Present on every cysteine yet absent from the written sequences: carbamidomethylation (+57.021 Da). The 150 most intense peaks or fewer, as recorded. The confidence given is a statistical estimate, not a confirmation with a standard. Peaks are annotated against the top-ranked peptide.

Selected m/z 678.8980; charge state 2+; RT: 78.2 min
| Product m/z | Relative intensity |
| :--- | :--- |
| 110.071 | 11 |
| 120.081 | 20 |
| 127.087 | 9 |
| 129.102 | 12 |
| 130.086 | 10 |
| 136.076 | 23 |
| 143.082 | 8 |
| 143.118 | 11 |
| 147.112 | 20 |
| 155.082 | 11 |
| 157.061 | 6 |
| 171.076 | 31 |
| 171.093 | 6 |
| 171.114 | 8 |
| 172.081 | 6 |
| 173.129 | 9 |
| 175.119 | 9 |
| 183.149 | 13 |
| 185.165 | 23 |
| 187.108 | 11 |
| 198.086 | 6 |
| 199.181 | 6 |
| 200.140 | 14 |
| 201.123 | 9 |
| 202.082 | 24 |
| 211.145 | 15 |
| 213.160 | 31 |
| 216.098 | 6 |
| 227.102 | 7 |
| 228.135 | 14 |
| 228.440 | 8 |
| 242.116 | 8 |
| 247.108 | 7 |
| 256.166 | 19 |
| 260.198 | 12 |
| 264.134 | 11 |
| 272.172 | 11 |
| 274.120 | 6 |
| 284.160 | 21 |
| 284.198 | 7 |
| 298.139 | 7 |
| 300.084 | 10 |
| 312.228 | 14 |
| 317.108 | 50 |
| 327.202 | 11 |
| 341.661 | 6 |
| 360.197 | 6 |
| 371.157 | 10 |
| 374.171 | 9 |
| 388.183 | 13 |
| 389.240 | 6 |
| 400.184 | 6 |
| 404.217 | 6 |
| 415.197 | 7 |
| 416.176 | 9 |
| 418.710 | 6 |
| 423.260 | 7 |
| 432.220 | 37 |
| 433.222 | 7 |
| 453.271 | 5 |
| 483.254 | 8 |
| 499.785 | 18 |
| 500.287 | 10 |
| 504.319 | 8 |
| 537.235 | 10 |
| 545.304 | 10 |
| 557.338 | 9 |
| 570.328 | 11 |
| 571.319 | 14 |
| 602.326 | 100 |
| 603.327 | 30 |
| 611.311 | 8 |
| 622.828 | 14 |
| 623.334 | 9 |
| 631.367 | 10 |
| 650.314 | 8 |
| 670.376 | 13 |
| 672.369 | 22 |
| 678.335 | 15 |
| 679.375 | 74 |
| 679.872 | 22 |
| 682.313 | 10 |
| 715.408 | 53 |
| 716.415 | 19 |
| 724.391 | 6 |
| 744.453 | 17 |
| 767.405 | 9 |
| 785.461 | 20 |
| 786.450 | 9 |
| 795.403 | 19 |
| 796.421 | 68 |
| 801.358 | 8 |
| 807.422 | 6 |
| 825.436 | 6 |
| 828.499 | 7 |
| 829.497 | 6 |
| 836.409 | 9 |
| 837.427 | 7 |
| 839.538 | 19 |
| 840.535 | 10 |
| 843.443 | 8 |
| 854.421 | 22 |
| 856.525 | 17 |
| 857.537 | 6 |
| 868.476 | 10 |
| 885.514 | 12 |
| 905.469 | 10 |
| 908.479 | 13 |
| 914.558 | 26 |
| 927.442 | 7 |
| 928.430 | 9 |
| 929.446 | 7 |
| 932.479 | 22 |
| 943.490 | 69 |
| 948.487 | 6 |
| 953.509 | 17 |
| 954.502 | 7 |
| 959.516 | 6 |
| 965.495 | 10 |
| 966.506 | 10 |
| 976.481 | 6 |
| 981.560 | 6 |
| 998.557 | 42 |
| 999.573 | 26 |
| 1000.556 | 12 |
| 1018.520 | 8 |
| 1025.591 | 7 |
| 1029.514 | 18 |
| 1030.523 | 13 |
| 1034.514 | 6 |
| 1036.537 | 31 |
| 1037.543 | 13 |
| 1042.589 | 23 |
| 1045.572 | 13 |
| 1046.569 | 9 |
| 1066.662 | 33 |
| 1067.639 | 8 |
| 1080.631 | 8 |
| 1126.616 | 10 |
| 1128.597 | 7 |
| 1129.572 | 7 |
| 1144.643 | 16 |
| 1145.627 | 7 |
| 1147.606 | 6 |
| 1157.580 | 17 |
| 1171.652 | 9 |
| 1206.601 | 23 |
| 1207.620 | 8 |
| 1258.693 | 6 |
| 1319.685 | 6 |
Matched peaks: y1 175.119 | y2 272.172 | y5 571.319 | y6 672.369 | y8 932.479 | y9 1045.572 | y10 1144.643 | b2 213.160 | b3 312.228 | a2 185.165 | y9 13C 1046.569
Matches:
* IVVLM(ox)LTGEIPR, 0.90
Modifications: oxidation on M5
Calculated monoisotopic mass: 1355.7847 Da
Mass error: -2.4 ppm
Explained intensity: 8%
Bonds covered: 7 of 11
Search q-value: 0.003

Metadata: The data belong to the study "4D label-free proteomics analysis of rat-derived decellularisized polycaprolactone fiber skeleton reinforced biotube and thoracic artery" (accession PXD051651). Organism(s): Rattus norvegicus. The study profiles the proteins in two decellularized rat-derived scaffolds to judge their capacity to induce vascular regeneration as vascular grafts. It compares a decellularized polycaprolactone fiber skeleton reinforced biotube with decellularized thoracic artery using label-free proteomics. Peptides were produced with trypsin as the protease. MS instrument: Orbitrap Fusion | fragmentation: HCD.